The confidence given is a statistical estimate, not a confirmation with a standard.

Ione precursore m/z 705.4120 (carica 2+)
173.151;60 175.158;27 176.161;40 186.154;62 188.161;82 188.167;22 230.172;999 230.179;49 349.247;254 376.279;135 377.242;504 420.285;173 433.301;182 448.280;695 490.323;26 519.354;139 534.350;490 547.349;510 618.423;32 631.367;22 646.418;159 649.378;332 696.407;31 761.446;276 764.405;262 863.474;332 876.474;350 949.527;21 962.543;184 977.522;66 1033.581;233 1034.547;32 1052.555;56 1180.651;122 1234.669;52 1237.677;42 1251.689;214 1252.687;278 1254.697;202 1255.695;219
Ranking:
* [+229.1629]-FAVVDDTGK[+229.1629]: confident
Calculated mass: 1408.7968 Da
Explained intensity: 81%
Bonds covered: 8 of 8
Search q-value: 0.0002
Protein: RNA binding S1 domain protein (Dhaf_1388, B8G2C6)
Residues: 327-335
Peak annotations:
- 230.17: tag ion
- 349.25: a1
- 376.28: y1
- 377.24: b1
- 420.29: a2
- 433.30: y2
- 448.28: b2
- 519.35: a3
- 534.35: y3
- 547.35: b3
- 618.42: a4
- 631.37: y4-H2O
- 646.42: b4
- 649.38: y4
- 696.41: p-H2O^2
- 761.45: b5
- 764.41: y5
- 863.47: y6
- 876.47: b6
- 949.53: a7
- 962.54: y7
- 977.52: b7
- 1033.58: y8
- 1034.55: b8

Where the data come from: This sample is of Desulfitobacterium hafniense DCB-2 origin. Experimental condition: strain: DCB-2; material: cells; extract: OFF-Gel peptide fraction; fraction: 01. The proteins underwent trypsin digestion. The fragmentation method was HCD, and the measurements were made on Orbitrap Fusion Lumos.